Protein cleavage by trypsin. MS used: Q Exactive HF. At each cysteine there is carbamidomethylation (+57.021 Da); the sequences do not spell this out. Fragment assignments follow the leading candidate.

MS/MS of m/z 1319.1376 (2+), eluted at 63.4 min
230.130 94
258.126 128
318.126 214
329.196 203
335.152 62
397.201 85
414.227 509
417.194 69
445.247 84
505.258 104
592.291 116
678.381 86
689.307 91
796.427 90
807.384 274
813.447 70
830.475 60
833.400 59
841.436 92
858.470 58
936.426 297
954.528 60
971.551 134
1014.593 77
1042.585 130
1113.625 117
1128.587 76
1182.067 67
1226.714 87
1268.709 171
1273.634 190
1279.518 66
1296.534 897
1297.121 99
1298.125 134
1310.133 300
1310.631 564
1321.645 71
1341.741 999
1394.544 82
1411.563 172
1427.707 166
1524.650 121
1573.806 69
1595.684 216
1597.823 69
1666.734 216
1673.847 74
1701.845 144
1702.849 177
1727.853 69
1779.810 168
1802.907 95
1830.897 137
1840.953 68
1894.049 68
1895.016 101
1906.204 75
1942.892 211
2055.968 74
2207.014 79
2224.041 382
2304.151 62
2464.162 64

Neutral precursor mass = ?
The neutral mass is 2636.261 Da, from (m/z − 1.00728) × 2.

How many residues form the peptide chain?
It contains 23 residues.

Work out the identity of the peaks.
y2 335.152
y4 505.258
y5 592.291
y7 807.384
y8 936.426
y11 1296.534
y12 1411.563
y13 1524.650
y14 1595.684
y15 1666.734
y16 1779.810
y17 1942.892
y18 2055.968
y20 2224.041
b2 258.126
b3 414.227
b7 858.470
b8 971.551
b9 1042.585
b10 1113.625
b11 1226.714
b12 1341.741
b15 1701.845
b16 1830.897
y2-NH3 318.126
y3-NH3 417.194
y6-NH3 689.307
y11-NH3 1279.518
y12-NH3 1394.544
y20-NH3 2207.014
y21-NH3++ 1182.067
b3-NH3 397.201
b6-NH3 678.381
b7-NH3 841.436
b8-NH3 954.528
a2 230.130
a7 830.475
a9 1014.593
a15 1673.847
a16 1802.907
precursor-H2O++ 1310.133
precursor-NH3++ 1310.631
internal PALY 445.247
b15 13C 1702.849

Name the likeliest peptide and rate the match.
* AWRPALYLAALDCAEETNSAVCR: 0.99